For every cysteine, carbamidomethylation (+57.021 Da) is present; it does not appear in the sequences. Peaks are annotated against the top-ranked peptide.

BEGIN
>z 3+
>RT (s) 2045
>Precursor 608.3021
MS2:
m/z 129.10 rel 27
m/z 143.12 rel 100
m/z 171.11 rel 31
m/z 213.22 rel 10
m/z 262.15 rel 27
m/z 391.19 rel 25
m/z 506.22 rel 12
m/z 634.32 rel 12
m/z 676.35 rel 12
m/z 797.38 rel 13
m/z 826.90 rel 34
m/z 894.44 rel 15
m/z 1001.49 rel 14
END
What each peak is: a2 = 143.12, b2 = 171.11, y2 = 262.15, y3 = 391.19, y4 = 506.22, y5 = 634.32, y11^2 = 676.35, y6 = 797.38, y14^2 = 826.90, y7 = 894.44
Proposed peptide: AVDADRITSPYKDESR, very high
Modified residues: none | Molecular formula: C76H123N23O29 | Calculated mass: 1821.8857 Da | Precursor mass error: -0.7 ppm | Cleavages seen: 8 of 15 | Neutral mass: 1821.884 Da

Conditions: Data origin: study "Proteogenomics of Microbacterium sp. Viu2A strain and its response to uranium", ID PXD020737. The sample was taken from Microbacterium sp. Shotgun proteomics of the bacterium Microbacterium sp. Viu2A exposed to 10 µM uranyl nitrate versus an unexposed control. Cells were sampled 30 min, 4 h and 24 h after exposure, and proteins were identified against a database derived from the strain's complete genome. Sample conditions: strain: Viu2A. Digested with trypsin. Tandem mass spectra were obtained on Q Exactive HF.